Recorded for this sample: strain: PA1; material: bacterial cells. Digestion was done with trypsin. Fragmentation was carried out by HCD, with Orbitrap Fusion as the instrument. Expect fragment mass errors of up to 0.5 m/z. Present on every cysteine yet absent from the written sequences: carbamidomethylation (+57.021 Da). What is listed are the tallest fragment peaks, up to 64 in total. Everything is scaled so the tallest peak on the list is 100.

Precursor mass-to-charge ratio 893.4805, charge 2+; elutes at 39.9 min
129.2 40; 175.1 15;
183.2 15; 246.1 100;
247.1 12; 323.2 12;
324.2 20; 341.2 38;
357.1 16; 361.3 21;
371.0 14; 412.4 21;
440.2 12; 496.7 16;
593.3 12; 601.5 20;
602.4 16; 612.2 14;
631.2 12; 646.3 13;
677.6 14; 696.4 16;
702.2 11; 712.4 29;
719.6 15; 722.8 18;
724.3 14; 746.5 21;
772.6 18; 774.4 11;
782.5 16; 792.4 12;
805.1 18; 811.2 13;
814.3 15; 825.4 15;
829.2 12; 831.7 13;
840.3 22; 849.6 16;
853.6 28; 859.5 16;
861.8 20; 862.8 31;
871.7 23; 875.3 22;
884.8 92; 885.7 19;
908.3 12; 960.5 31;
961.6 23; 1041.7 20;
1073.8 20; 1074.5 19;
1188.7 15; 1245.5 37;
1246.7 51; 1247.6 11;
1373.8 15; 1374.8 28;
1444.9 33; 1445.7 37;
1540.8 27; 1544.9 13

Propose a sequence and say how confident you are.
AGIVADAGIGAMLTLAADR
Confidence: 90%

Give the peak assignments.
[(884.8, "p-H2O 2+"), (129.2, "b(2)"), (341.2, "b(4)"), (1445.7, "y(15)"), (1374.8, "y(14)"), (961.6, "y(9)"), (361.3, "y(3)"), (412.4, "b(5)"), (175.1, "y(1)"), (1188.7, "y(12)"), (825.4, "b(10)"), (646.3, "y(6)"), (1544.9, "y(16)")]